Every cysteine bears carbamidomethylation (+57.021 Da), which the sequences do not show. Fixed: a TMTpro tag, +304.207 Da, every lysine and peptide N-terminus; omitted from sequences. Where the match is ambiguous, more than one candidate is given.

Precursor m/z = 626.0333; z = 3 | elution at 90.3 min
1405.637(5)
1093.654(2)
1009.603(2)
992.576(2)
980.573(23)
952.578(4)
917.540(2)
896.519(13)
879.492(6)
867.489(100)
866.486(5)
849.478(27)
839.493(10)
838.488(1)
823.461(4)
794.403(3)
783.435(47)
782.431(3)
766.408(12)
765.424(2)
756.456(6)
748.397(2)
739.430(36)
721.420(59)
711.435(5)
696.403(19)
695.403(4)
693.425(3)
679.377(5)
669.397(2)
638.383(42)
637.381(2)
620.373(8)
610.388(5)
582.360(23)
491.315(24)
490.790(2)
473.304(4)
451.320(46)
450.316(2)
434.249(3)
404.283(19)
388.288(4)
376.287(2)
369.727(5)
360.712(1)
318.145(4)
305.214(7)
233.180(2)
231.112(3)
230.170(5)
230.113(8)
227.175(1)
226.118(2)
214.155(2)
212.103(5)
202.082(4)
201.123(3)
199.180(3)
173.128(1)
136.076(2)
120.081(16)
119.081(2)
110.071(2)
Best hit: VSFTQIISNMK
How sure: confident
Molecular formula: C72[13C]14H144N16[15N]4O23S | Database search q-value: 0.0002 | Source protein: Small ribosomal subunit protein mS31 (Mrps31, B0BN56) | Protein positions: 190-200 | Organism: Rattus norvegicus | Precursor neutral mass: 1875.078 Da | Residues the ladder does not order: none
Interpreted peaks:
imm(F) 120.081
internal-IS-CO 173.128
internal-II-CO 199.180
internal-IS 201.123
internal-SN 202.082
internal-TQ-H2O 212.103
internal-II 227.175
internal-TQ 230.113
tag ion 305.214
a1 376.287
b1 404.283
y1 451.320
b2-H2O 473.304
b2 491.315
y2 582.360
a3 610.388
b3-H2O 620.373
b3 638.383
y3-NH3 679.377
y3 696.403
a4 711.435
b4-H2O 721.420
b4 739.430
y4-H2O 765.424
y4-NH3 766.408
y4 783.435
a5 839.493
b5-H2O 849.478
b5 867.489
y5-NH3 879.492
y5 896.519
a6 952.578
b6 980.573
y6-NH3 992.576
y6 1009.603
b7 1093.654

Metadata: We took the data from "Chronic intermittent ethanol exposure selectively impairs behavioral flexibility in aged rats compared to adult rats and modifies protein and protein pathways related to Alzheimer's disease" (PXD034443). The sample was sourced from Rattus norvegicus. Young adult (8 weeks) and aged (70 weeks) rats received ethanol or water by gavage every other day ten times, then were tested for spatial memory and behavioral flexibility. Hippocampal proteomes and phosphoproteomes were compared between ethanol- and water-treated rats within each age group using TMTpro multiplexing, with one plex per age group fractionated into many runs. Conditions of this sample: material: hippocampus; time: young adult (8 weeks old at start); tmt mix: ethanol gavage and water gavage rats; fraction: 24. Protease for the digest: trypsin. Acquired on Q Exactive HF.